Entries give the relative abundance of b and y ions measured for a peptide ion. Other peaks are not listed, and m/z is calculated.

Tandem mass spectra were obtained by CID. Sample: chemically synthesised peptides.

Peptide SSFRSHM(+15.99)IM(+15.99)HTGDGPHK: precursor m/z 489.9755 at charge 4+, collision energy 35
-----
610.294 [100.0] = y6
604.263 [99.7] = b16^3
468.876 [82.4] = b12^3
623.776 [70.9] = b10^2
623.954 [70.9] = y16^3
478.241 [66.3] = b4
507.219 [38.3] = b13^3
449.869 [36.8] = b11^3
438.246 [28.4] = y4
351.670 [28.3] = b6^2
356.175 [27.3] = y7^2
425.187 [25.4] = b7^2
628.282 [21.8] = y11^2
555.247 [18.5] = b9^2
416.187 [18.4] = b10^3
545.921 [14.9] = y14^3
558.577 [13.0] = b15^3
702.332 [11.2] = b6
702.811 [11.2] = b12^2
711.342 [10.7] = y7
553.273 [10.7] = y5
554.764 [9.1] = y10^2
565.273 [7.9] = b5
147.113 [7.8] = y1
419.190 [7.6] = y11^3
175.071 [7.2] = b2
788.835 [5.3] = b14^2
219.627 [4.8] = y4^2
526.226 [4.4] = b14^3
848.401 [4.1] = y8
498.222 [3.6] = y9^2
381.224 [3.2] = y3
283.140 [2.5] = b5^2
283.472 [2.5] = y8^3
740.327 [2.4] = y13^2
674.300 [2.3] = b11^2
696.811 [2.2] = y12^2
284.172 [2.0] = y2
332.484 [2.0] = y9^3
370.500 [1.9] = b9^3
818.378 [1.4] = y14^2
277.140 [1.4] = y5^2
849.367 [1.3] = b7
995.436 [0.9] = y9
185.096 [0.9] = y5^3
204.103 [0.7] = y6^3
962.451 [0.7] = b8
322.140 [0.7] = b3
237.786 [0.6] = y7^3
1109.487 [0.5] = b9
321.489 [0.5] = b8^3
239.624 [0.5] = b4^2
191.116 [0.4] = y3^2
1108.520 [0.2] = y10
905.891 [0.2] = b16^2
-----

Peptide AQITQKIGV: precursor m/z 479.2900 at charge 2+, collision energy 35
-----
758.477 [100.0] = y7
645.393 [82.7] = y6
200.103 [68.8] = b2
783.472 [55.9] = b7
313.187 [33.1] = b3
175.108 [20.1] = y2
544.345 [15.3] = y5
416.287 [11.6] = y4
420.751 [11.5] = b8^2
840.494 [9.3] = b8
414.235 [9.3] = b4
670.388 [7.8] = b6
542.293 [6.9] = b5
379.742 [5.9] = y7^2
392.240 [5.6] = b7^2
443.771 [4.2] = y8^2
288.192 [4.2] = y3
335.698 [1.0] = b6^2
323.200 [0.3] = y6^2
272.676 [0.1] = y5^2
-----

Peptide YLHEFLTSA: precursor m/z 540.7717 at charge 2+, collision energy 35
-----
496.248 [100.0] = b8^2
904.456 [24.3] = b7
803.409 [17.4] = b6
452.732 [12.2] = b7^2
177.087 [8.4] = y2
459.240 [7.8] = y8^2
804.389 [7.6] = y7
278.135 [5.1] = y3
690.325 [5.0] = b5
414.214 [3.2] = b3
402.208 [2.5] = b6^2
391.219 [2.2] = y4
917.473 [1.4] = y8
991.488 [1.4] = b8
272.132 [1.4] = b4^2
667.330 [1.1] = y6
277.155 [1.1] = b2
402.698 [1.0] = y7^2
-----